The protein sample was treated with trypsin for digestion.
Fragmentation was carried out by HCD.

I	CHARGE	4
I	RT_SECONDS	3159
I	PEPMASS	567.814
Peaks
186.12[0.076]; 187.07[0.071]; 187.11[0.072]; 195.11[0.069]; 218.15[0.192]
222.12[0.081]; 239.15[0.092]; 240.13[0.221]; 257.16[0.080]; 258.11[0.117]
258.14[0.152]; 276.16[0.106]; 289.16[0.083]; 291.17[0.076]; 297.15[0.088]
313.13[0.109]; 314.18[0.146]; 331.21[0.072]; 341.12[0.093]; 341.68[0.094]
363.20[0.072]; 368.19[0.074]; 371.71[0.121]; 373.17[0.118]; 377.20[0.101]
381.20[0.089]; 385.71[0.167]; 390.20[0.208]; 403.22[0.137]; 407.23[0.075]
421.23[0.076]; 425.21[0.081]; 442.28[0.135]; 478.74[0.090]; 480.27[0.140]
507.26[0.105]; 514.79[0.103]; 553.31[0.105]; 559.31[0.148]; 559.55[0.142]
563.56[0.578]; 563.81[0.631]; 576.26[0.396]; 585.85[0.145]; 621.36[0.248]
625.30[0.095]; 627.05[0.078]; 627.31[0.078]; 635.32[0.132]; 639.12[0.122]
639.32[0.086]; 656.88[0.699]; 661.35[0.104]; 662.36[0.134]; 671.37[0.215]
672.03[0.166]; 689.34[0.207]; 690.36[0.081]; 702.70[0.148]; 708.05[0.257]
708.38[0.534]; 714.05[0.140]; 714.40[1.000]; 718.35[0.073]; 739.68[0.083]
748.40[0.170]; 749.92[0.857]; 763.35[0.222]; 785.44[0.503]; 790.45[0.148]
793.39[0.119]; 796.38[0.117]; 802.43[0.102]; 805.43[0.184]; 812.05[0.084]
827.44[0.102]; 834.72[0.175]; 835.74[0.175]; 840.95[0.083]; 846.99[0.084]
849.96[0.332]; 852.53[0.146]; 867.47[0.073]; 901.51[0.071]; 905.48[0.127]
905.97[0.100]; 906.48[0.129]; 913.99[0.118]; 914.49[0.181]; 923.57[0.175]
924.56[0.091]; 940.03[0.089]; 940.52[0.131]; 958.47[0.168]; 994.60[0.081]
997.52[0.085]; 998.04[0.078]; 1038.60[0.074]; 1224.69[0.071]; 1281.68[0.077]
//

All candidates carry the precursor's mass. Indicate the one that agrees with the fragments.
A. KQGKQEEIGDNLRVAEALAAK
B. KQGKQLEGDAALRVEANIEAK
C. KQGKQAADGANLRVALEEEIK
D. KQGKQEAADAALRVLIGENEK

D, peptide KQGKQEAADAALRVLIGENEK.

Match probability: 0.99
Assigned peaks: 186.12: internal GK | 187.07: internal AD | 239.15: b2-H2O | 240.13: b2-NH3 | 257.16: b2 | 258.11: internal QE | 258.14: y2-H2O | 276.16: y2 | 297.15: b3-NH3 | 314.18: b3 | 341.68: b6-NH3^2 | 373.17: y3-NH3 | 377.20: b7-NH3^2 | 385.71: b7^2 | 390.20: y3 | 421.23: b8^2 | 478.74: b9^2 | 553.31: b5-NH3 | 563.56: p-NH3^4 | 563.81: p-NH3^4 iso1 | 576.26: y5 | 585.85: y10^2 | 621.36: y11^2 | 656.88: y12^2 | 671.37: y19^3 | 689.34: y6 | 708.05: b20^3 | 708.38: b20^3 iso1 | 714.05: y20^3 | 714.40: y13^2 | 749.92: y14^2 | 785.44: y15^2 | 790.45: b15^2 | 802.43: y7 | 840.95: y16-H2O^2 | 846.99: b16^2 | 849.96: y16^2 | 901.51: y8 | 913.99: y17^2 | 914.49: y17^2 iso1 | 940.03: b18^2 | 998.04: y19-NH3^2 | 1224.69: y11-NH3